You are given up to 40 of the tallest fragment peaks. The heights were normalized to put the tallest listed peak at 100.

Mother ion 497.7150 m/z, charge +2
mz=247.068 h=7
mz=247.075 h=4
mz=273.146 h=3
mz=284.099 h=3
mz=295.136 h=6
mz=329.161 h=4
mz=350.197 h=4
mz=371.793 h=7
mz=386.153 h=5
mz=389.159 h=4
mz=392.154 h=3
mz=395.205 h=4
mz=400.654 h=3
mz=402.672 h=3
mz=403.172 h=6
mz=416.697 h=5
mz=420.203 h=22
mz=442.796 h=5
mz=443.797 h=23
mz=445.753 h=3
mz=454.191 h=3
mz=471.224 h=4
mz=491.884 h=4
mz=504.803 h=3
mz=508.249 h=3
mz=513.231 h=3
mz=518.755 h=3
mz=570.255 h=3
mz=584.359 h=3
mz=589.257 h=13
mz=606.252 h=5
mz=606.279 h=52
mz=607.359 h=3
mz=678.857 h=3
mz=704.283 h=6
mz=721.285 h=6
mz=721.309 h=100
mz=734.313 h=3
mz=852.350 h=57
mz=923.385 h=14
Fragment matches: 420.203 (y3+ +MNR), 606.279 (y4+ +W), 721.309 (y5+ +D), 852.350 (y6+ +M), 923.385 (y7+ +A), 403.172 (y3-NH3+), 589.257 (y4-NH3+), 704.283 (y5-NH3+), 247.075 (internal-MD)
Potential peptides:
- AAMDWMNR - high, 99%
PTMs: none
Chemical formula: C41H63N13O12S2
Calculated mass: 993.4161 Da
Precursor mass error: -0.6 ppm
Intensity explained: 66%
Bonds covered: 5 of 7
Protein match: NADH-quinone oxidoreductase subunit D (nuoD, Q9A6X4)
Protein positions: 368-375
Precursor neutral mass: 993.415 Da
Cleavage: one end was not made by the enzyme

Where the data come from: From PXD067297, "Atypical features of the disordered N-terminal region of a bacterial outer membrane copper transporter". Organism of origin: Caulobacter vibrioides NA1000. Experimental condition: strain: NA1000; medium: PYE. Protein digestion was performed with trypsin. Instrument used: timsTOF Pro.